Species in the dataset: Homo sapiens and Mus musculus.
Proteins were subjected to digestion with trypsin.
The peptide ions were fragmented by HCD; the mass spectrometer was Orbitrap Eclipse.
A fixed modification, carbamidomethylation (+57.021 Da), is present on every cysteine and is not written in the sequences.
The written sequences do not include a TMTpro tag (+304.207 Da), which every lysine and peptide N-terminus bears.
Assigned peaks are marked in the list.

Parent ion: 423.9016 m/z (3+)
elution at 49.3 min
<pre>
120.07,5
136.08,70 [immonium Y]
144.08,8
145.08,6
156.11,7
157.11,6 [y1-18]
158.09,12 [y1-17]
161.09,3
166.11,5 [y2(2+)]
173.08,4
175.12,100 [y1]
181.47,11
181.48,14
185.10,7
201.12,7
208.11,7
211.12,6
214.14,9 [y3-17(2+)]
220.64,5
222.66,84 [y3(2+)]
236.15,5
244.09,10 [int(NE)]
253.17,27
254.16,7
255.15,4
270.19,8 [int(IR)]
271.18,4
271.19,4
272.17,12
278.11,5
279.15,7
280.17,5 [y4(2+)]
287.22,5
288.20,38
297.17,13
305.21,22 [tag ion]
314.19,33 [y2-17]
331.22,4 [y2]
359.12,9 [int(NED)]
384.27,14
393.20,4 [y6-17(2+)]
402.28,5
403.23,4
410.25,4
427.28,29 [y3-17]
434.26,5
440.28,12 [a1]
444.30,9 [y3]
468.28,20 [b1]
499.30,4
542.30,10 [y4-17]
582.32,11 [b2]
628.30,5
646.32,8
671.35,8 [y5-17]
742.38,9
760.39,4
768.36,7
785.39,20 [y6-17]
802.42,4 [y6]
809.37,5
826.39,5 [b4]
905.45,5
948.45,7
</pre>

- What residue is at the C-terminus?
  Arginine, i.e. R.

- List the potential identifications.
  YNEDIRR, 0.99

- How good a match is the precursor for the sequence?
  With a calculated m/z of 423.9005, the error comes to +2.5 ppm.

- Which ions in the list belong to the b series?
  b1, b2 and b4.

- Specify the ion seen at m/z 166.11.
  m/z 166.11 = y2(2+); the last 2 residues (RR), charge 2+.